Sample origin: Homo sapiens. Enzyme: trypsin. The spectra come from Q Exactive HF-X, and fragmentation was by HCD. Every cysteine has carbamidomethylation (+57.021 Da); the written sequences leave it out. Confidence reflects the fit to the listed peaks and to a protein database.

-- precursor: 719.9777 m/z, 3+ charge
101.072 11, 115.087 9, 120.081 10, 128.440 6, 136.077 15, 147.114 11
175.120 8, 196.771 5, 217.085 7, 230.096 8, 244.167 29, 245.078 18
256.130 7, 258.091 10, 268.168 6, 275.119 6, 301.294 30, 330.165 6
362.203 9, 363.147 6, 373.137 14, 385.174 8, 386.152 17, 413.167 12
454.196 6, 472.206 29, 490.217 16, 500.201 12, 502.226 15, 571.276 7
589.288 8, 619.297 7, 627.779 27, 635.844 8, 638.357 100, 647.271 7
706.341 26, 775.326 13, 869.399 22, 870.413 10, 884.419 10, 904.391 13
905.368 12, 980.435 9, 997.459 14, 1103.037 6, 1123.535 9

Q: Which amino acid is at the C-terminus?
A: That is lysine (K).

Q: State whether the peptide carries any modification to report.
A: Negative.

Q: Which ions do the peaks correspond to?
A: 147.11 y1; 362.20 y3; 619.30 y5; 706.34 y6; 869.40 y7; 997.46 y8; 627.78 y10^2+; 256.13 b3; 385.17 b4; 500.20 b5; 647.27 b6; 775.33 b7; 980.44 y8-NH3; 472.21 a5; 386.15 internal PCQ; 413.17 internal PAED; 101.07 immonium Q; 120.08 immonium F; 136.08 immonium Y

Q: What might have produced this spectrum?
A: {"SPAEDFQEPCQYSQESQK": "99%"}

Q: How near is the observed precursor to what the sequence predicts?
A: That is an error of +7.2 ppm, since the calculated m/z is 719.9725.

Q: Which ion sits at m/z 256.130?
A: mz=256.130; ion=b3; description=the first 3 residues (SPA), charge 1+

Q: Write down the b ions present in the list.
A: b3, b4, b5, b6 and b7.